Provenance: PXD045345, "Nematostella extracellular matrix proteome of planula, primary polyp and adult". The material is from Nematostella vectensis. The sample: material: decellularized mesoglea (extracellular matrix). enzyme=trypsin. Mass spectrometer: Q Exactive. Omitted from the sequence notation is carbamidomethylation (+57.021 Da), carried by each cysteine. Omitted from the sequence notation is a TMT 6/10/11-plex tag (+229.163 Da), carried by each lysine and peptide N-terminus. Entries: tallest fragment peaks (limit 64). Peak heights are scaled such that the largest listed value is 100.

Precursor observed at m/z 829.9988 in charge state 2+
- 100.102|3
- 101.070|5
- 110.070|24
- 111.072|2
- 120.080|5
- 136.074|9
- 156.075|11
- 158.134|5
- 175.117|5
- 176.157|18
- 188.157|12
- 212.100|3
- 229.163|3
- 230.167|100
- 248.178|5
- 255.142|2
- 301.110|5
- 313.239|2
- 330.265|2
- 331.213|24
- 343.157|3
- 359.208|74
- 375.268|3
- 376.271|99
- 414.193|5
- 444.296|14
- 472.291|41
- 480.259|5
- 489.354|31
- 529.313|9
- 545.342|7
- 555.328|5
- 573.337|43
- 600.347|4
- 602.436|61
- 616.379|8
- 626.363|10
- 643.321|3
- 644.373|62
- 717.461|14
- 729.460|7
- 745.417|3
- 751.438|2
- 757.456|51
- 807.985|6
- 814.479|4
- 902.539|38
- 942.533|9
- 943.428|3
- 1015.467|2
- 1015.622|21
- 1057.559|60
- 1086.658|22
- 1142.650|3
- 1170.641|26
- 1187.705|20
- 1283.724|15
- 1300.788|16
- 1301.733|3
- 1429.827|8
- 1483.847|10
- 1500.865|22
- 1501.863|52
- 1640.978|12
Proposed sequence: ELTALANDLIK [fairly high]
Mods: only the fixed ones | Molecular formula: C69[13C]8H133N15[15N]2O22 | Monoisotopic mass: 1658.0020 Da | Error: -11.4 ppm | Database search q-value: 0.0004 | Species: Nematostella vectensis | Neutral mass: 1657.983 Da
Identified fragments: 376.271 is y1 | 489.354 is y2 | 602.436 is y3 | 717.461 is y4 | 902.539 is y6 | 1015.622 is y7 | 1086.658 is y8 | 1187.705 is y9 | 1300.788 is y10 | 359.208 is b1 | 472.291 is b2 | 573.337 is b3 | 644.373 is b4 | 757.456 is b5 | 942.533 is b7 | 1057.559 is b8 | 1170.641 is b9 | 1283.724 is b10 | 814.479 is y5-NH3 | 555.328 is b3-H2O | 626.363 is b4-H2O | 331.213 is a1 | 444.296 is a2 | 545.342 is a3 | 616.379 is a4 | 729.460 is a5 | 1142.650 is a9 | 301.110 is AND internal | 343.157 is NDL internal | 414.193 is LAND internal | 230.167 is cleaved tag